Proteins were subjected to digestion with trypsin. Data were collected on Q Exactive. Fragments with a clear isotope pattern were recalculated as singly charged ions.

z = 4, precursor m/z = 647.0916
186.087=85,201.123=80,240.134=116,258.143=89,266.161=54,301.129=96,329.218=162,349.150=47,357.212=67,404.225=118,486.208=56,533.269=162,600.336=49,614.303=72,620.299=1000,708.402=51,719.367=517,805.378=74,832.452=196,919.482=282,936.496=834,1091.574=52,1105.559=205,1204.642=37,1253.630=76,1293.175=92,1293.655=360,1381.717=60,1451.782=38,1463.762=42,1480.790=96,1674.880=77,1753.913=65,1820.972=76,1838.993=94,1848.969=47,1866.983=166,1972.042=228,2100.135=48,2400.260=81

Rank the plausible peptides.
NAYHKPSINLDKVWSLVSEQTR (prob. 99%)

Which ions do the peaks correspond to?
404.225: y3+, 533.269: y4+, 620.299: y5+, 719.367: y6+, 832.452: y7+, 919.482: y8+, 1105.559: y9+, 1204.642: y10+, 1674.880: y14+, 1972.042: y17+, 2100.135: y18+, 2400.260: y20+, 186.087: b2+, 349.150: b3+, 486.208: b4+, 614.303: b5+, 1253.630: b11+, 1381.717: b12+, 1480.790: b13+, 1753.913: b15+, 1866.983: b16+, 1091.574: b19++, 1463.762: b13-NH3+, 1848.969: b16-H2O+, 1838.993: a16+, 1293.175: parent++, 201.123: int. SI, 266.161: int. HK, 301.129: int. YH, 357.212: int. LDK

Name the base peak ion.
For m/z 620.299, the assignment is y5+: the last 5 residues (SEQTR), charge 1+.

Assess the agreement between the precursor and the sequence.
Against the calculated m/z of 647.0922, the error is -1.0 ppm.

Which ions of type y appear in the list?
y3, y4, y5, y6, y7, y8, y9, y10, y14, y17, y18 and y20.

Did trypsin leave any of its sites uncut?
The sequence shows 1: after K12.